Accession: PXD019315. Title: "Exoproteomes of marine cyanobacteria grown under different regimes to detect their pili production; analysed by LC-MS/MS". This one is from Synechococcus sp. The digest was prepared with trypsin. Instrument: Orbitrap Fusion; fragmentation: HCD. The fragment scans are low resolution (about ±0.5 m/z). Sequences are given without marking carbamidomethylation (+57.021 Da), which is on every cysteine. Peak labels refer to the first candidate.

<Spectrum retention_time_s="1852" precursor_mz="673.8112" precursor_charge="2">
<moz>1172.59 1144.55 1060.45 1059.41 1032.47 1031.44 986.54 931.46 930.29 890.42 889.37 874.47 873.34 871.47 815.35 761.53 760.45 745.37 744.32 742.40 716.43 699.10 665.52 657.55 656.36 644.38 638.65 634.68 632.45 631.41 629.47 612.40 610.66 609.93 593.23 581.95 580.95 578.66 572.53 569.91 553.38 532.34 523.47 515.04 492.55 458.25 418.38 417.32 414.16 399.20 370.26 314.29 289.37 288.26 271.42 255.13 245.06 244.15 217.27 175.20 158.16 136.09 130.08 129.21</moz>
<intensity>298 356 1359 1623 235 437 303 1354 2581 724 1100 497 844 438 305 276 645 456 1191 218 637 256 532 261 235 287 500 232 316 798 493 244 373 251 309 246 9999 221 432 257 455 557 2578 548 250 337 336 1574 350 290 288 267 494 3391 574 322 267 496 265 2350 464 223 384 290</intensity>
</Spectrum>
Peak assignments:
- 175.20: y1
- 288.26: y2
- 417.32: y3
- 532.34: y4
- 631.41: y5
- 760.45: y6
- 889.37: y7
- 523.47: y8(2+)
- 580.95: y9(2+)
- 458.25: b4
- 716.43: b6
- 815.35: b7
- 930.29: b8
- 1059.41: b9
- 1172.59: b10
- 158.16: y1-NH3
- 742.40: y6-H2O
- 871.47: y7-H2O
- 1144.55: a10
- 418.38: y3 isotope
- 632.45: y5 isotope
- 761.53: y6 isotope
- 890.42: y7 isotope
- 931.46: b8 isotope
- 1060.45: b9 isotope
Plausible peptides: {"ADDREEVDELR": "confident"}
Modifications: none
Mass error: -2.3 ppm
Intensity explained: 70%
Cleavages seen: 9 of 10
From protein: Elongation factor G (fusA, A0A2P7EI17)
Protein positions: 357-367
Neutral mass: 1345.608 Da